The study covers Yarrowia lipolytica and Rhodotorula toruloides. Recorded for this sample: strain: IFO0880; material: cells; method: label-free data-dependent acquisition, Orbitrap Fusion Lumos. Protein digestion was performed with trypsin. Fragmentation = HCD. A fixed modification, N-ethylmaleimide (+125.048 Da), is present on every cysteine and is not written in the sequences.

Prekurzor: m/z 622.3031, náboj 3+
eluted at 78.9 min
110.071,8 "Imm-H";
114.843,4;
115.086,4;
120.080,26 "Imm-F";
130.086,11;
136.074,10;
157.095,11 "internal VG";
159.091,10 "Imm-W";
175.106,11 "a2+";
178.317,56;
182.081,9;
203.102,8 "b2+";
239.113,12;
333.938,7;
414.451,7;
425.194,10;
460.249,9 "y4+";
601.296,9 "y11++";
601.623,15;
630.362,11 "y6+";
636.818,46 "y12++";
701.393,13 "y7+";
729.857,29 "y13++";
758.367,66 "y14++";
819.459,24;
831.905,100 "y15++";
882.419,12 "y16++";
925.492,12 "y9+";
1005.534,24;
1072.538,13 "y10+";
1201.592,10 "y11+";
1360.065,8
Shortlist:
- TTFGWAEFSHAAVGIDR [99%]
Elemental formula: C85H121N23O25 | Precursor error: -1.6 ppm | Intensity explained: 67% | Specificity: one end was not made by the enzyme | Order not shown by the fragments: S9-H10, A12-V13, G14-R17